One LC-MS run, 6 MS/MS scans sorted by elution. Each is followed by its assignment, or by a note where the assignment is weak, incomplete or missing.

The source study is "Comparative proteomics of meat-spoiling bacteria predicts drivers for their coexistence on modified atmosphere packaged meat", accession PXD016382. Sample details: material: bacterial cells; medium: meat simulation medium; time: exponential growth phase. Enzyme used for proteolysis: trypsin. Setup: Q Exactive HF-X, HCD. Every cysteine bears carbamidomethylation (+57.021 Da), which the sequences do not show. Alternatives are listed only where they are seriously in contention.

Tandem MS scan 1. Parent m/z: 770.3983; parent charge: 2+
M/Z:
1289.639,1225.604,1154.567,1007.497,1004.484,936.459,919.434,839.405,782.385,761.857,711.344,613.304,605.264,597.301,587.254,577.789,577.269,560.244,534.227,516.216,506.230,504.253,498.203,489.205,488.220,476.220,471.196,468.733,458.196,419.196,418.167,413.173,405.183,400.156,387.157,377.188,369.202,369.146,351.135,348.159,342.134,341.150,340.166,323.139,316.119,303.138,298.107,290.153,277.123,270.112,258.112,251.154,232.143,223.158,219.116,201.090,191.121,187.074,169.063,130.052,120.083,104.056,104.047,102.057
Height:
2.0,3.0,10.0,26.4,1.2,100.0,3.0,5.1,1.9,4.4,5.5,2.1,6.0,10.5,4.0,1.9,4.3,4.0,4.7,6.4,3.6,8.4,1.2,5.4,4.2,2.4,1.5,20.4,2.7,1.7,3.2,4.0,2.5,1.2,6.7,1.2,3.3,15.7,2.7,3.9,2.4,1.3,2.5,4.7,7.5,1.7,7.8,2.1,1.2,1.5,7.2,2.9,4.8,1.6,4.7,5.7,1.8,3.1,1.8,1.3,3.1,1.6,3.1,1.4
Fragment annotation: 1004.484: y11, 1289.639: y13 +WV, 251.154: b2 +HL, 223.158: a2, 102.057: immonium E
Rank 1: HLWVAAGSENAAGTR, 0.60

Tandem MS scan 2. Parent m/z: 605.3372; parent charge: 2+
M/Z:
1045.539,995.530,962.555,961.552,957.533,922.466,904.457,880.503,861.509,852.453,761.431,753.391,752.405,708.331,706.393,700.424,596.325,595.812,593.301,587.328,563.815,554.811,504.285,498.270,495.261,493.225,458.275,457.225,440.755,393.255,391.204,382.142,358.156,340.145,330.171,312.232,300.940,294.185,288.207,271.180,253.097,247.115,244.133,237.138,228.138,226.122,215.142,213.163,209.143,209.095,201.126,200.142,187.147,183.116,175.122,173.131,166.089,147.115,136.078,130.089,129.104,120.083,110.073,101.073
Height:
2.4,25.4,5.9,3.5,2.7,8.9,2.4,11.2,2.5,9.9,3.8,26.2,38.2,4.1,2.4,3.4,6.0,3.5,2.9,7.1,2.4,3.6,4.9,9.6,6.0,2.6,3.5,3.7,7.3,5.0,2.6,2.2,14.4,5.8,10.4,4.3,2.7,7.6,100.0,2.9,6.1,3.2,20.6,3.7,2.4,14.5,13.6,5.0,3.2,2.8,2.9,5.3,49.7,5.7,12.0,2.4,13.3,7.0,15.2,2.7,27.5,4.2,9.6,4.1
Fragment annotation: 175.122: y1 +R, 288.207: y2 +I, 504.285: y4 +TD, 752.405: y6 +FT, 880.503: y7 +K, 440.755: y7^2, 995.530: y8 +D, 498.270: y8^2, 554.811: y9^2 +L, 215.142: b2 +TL, 330.171: b3 +D, 706.393: b6 +KFT, 922.466: b8 +TD, 271.180: y2-NH3, 587.328: b5-H2O, 904.457: b8-H2O, 187.147: a2, 244.133: DK internal, 391.204: DKF internal, 120.083: immonium F
Rank 1: TLDKFTTDIR, 0.99

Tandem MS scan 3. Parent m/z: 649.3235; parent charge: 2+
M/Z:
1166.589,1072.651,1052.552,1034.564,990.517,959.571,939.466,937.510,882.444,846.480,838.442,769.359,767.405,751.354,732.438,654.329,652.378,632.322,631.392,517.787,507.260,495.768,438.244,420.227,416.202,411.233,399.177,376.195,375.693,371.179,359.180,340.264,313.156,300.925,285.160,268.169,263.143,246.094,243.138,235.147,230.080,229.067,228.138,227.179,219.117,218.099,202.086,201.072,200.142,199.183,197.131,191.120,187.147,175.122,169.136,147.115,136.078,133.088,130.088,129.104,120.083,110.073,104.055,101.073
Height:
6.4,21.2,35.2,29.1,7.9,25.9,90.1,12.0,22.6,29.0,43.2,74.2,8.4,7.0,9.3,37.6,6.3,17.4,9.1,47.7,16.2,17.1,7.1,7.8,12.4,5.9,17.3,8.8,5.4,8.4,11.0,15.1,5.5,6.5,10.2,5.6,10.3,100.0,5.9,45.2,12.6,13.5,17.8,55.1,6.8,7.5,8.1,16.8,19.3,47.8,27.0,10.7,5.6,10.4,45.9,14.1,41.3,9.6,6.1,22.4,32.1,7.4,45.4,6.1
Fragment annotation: 175.122: y1 +R, 420.227: y4 +SGT, 507.260: y5 +S, 654.329: y6 +F, 769.359: y7 +D, 882.444: y8 +I, 939.466: y9 +G, 1052.552: y10 +L, 1166.589: y11 +N, 246.094: b2 +MN, 359.180: b3 +L, 416.202: b4 +G, 751.354: y7-H2O, 229.067: b2-NH3, 399.177: b4-NH3, 218.099: a2, 285.160: NLG internal, 376.195: IDF internal, 104.055: immonium M, 120.083: immonium F
Rank 1: MNLGIDFSSGTR, 0.99
Probable second peptide in the scan: ILIINTGVQSIK, 2+, precursor 649.92. Ions: 147.115: y1, 227.179: b2, 340.264: b3, 732.438: y7, 846.480: y8, 959.571: y9, 1072.651: y10

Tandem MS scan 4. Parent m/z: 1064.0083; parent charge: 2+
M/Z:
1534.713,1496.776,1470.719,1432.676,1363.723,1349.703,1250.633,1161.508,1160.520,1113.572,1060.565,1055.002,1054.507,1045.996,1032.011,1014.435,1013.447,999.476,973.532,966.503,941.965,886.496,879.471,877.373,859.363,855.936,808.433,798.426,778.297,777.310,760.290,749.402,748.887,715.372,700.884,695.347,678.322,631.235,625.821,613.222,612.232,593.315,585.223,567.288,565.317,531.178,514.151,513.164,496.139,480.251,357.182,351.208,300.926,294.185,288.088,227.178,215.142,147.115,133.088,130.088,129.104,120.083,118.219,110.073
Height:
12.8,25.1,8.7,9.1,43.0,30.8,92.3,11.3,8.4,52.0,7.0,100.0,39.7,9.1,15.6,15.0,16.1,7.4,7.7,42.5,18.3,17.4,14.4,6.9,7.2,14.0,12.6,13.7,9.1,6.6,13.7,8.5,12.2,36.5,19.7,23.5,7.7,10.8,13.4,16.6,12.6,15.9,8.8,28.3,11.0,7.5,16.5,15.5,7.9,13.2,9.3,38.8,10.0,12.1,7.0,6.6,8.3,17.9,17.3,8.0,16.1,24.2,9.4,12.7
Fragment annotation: 147.115: y1 +K, 294.185: y2 +F, 351.208: y3 +G, 480.251: y4 +E, 567.288: y5 +S, 695.347: y6 +Q, 808.433: y7 +I, 879.471: y8 +A, 966.503: y9 +S, 1113.572: y10 +F, 1250.633: y11 +H, 625.821: y11^2, 1349.703: y12 +V, 1496.776: y13 +F, 748.887: y13^2, 798.426: y14^2 +V, 855.936: y15^2 +D, 941.965: y17^2 +GD, 531.178: b5, 777.310: b7 +VF, 1013.447: b9 +VH, 1160.520: b10 +F, 129.104: y1-H2O, 130.088: y1-NH3, 678.322: y6-NH3, 513.164: b5-H2O, 514.151: b5-NH3, 612.232: b6-H2O, 613.222: b6-NH3, 760.290: b7-NH3, 859.363: b8-NH3, 1054.507: precursor-H2O^2, 1055.002: precursor-NH3^2, 288.088: GDD internal, 110.073: immonium H, 120.083: immonium F
Rank 1: ENGDDVFVHFSAIQSEGFK selected as M+1, 0.90

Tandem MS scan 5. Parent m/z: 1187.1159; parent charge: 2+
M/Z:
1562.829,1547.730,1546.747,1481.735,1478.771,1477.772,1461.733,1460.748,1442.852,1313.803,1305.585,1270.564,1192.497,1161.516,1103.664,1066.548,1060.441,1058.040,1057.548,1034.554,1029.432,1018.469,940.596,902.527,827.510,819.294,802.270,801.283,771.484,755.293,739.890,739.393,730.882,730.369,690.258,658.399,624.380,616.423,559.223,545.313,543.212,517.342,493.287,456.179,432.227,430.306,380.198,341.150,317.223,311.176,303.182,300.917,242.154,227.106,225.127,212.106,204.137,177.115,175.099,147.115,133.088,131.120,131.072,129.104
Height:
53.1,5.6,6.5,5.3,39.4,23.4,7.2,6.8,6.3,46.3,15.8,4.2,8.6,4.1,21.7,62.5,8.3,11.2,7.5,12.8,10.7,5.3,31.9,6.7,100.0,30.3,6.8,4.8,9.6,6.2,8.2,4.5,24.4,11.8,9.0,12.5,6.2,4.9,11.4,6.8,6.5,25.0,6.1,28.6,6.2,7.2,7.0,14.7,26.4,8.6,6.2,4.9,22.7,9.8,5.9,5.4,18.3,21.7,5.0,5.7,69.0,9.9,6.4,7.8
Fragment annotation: 147.115: y1 +K, 204.137: y2 +G, 317.223: y3 +L, 430.306: y4 +I, 517.342: y5 +S, 827.510: y8 +PNV, 940.596: y9 +L, 1103.664: y10 +Y, 1313.803: y12 +PI, 1442.852: y13 +E, 1066.548: y19^2, 242.154: b2 +LQ, 1060.441: b9, 129.104: y1-H2O, 1034.554: y19-CH4SO^2, 1057.548: y19-H2O^2, 1058.040: y19-NH3^2, 225.127: b2-NH3, 212.106: PN internal, 227.106: PE internal, 311.176: PNV internal, 341.150: PEN internal, 456.179: PEND internal, 543.212: PENDS internal, 624.380: PNVSIL internal
Rank 1: LQPENDSM[Oxidation]EPIYLPNVSILGK, 0.90

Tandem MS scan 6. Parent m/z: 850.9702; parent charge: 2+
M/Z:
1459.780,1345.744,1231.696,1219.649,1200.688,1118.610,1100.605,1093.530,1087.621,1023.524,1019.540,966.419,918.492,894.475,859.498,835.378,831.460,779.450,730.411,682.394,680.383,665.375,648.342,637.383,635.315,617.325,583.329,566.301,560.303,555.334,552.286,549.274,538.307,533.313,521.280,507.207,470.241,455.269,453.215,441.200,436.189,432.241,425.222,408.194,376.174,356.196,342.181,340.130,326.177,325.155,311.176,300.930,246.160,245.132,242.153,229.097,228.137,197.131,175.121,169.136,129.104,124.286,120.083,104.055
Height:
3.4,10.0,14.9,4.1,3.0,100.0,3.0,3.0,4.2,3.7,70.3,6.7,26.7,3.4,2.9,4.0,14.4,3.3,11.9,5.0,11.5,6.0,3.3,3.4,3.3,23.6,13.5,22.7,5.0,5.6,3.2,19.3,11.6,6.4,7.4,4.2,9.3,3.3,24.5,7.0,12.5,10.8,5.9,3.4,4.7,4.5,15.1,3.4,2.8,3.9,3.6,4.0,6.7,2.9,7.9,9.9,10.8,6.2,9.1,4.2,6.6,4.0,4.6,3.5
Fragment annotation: 175.121: y1 +R, 246.160: y2 +A, 432.241: y3 +W, 560.303: y4 +Q, 617.325: y5 +G, 730.411: y6 +L, 831.460: y7 +T, 918.492: y8 +S, 1019.540: y9 +T, 1118.610: y10 +V, 1231.696: y11 +I, 1345.744: y12 +N, 1459.780: y13 +N, 242.153: b3 +GAL, 356.196: b4 +N, 470.241: b5 +N, 583.329: b6 +I, 682.394: b7 +V, 1100.605: y10-H2O, 453.215: b5-NH3, 566.301: b6-NH3, 665.375: b7-NH3, 555.334: a6, 228.137: LN internal, 229.097: NN internal, 342.181: LNN internal, 455.269: LNNI internal
Rank 1: GALNNIVTSTLGQWAR, 0.99